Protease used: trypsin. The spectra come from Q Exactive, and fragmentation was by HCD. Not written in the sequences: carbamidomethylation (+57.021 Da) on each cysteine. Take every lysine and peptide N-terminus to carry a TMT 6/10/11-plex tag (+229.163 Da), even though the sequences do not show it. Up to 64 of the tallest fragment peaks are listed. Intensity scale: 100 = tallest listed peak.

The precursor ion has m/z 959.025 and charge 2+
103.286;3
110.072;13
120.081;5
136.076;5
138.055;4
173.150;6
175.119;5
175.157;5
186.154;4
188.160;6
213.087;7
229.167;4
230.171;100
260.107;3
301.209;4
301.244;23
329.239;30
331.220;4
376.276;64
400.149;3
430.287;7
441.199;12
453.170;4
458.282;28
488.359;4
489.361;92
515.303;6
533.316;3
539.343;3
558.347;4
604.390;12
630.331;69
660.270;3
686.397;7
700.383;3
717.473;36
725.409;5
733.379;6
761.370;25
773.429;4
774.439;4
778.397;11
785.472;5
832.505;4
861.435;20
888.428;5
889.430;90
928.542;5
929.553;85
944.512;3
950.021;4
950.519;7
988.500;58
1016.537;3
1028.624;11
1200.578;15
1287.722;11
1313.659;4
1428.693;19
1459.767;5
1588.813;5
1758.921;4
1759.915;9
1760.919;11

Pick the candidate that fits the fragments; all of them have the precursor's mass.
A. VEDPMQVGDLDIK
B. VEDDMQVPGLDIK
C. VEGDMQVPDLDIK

C, that is, VEGDMQVPDLDIK.

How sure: 99%
Interpreted peaks:
PD internal: 213.087
cleaved tag: 230.171
MQ internal: 260.107
a1: 301.244
b1: 329.239
y1: 376.276
a2: 430.287
PDLD internal: 441.199
b2: 458.282
y2: 489.361
b3: 515.303
y3: 604.390
b4: 630.331
y4: 717.473
a5: 733.379
b5: 761.370
y5: 832.505
a6: 861.435
b6: 889.430
y6: 929.553
prec-H2O++: 950.021
prec-NH3++: 950.519
b7: 988.500
y7: 1028.624
b9: 1200.578
y9: 1287.722
b10: 1313.659
b11: 1428.693
y11: 1459.767
y12: 1588.813